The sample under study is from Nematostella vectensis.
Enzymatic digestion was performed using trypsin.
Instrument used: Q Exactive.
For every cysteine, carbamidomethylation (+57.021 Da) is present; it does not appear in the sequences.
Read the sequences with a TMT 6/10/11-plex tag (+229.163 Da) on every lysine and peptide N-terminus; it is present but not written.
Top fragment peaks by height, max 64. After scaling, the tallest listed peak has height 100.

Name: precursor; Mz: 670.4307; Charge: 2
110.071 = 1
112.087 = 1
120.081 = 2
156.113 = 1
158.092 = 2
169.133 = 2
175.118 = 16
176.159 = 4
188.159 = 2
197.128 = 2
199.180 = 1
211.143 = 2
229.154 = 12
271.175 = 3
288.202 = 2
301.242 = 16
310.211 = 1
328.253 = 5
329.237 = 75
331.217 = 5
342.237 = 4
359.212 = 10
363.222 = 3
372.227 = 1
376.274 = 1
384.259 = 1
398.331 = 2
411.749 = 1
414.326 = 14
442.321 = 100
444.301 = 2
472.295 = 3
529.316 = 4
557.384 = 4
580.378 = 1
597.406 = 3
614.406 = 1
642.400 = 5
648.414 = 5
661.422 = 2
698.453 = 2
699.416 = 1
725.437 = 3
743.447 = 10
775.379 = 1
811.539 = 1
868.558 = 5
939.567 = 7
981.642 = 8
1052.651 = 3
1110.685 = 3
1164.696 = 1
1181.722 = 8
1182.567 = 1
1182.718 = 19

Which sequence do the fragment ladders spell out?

The precursor is at m/z 670.4307, its charge is 2+, and its neutral mass is 1338.847 Da.

y ladder, starting at 19.018 for water plus a proton, read from the C-terminus:
y1 175.118: +156.100 = R
y2 288.202: +113.084 = L/I
y ion 597.406: +309.204 = an open gap
y ion 698.453: +101.047 = T
y ion 811.539: +113.086 = L/I
y ion 868.558: +57.019 = G
y ion 981.642: +113.084 = L/I
Remaining mass between the last y ion and MH+: 358.21 = E with the terminal +229.16

From a start of one proton (1.007), the b ions read from the N-terminal end:
b1 359.212: +358.205 = E with the terminal +229.16
b2 472.295: +113.083 = L/I
b3 529.316: +57.021 = G
b4 642.400: +113.084 = L/I
b5 743.447: +101.047 = T
b7 939.567: +196.120 = possibly P + V
b8 1052.651: +113.084 = L/I
Last b ion to whole peptide (MH+, less water): 269.19 = possibly L/I + R

Result: ELGLT(196.120 Da)LLR, incomplete where a mass is shown. Read L as L or I.

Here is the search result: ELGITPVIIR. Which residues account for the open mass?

PV weighs 196.121, for the gap of 196.120.
Its calculated mass is 1338.844 Da, and the precursor gives 1338.847.

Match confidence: 0.99
Peak identities:
* 175.118 = y_1
* 359.212 = b_1
* 743.447 = b_5
* 981.642 = y_9
* 939.567 = b_7
* 868.558 = y_8
* 642.400 = b_4
* 331.217 = a_1
* 529.316 = b_3
* 472.295 = b_2
* 725.437 = b_5-H2O
* 1052.651 = b_8
* 271.175 = y_2-NH3
* 597.406 = y_5
* 698.453 = y_6
* 444.301 = a_2
* 158.092 = y_1-NH3
* 661.422 = precursor-H2O^2
* 288.202 = y_2
* 614.406 = a_4
* 310.211 = int(PVI)
* 384.259 = y_3-NH3
* 580.378 = y_5-NH3
* 811.539 = y_7
* 112.087 = Imm-R-NH3